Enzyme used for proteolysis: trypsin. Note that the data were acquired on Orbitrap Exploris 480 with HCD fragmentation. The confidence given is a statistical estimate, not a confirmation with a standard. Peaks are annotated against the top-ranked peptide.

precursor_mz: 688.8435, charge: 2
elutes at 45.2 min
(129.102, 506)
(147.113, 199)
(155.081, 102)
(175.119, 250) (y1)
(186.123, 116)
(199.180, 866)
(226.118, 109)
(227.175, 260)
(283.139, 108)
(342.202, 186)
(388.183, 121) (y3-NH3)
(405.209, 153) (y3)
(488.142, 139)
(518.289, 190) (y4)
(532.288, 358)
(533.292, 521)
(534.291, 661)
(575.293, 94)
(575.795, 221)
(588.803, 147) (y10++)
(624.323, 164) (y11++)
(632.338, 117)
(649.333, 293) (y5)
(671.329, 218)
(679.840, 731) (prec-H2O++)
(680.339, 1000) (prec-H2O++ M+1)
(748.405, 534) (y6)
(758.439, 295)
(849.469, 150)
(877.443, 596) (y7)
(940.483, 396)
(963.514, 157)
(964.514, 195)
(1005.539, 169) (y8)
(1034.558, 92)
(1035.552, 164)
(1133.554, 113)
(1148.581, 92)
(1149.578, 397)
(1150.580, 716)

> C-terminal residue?
Residue: arginine (R).

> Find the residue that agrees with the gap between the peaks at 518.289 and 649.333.
The gap equals 131.044 and corresponds to methionine (M), which has a residue mass of 131.040.

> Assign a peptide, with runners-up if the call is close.
EAGNKEVMITER [very strong]

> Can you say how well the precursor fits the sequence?
Taking 688.8456 as the calculated m/z, the error equals -3.0 ppm.

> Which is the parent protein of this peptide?
3-deoxy-8-phosphooctulonate synthase (DWW10_02560, A0A412YHS1, Bacteroides intestinalis), residues 150 to 161 (shared; other genes: 4).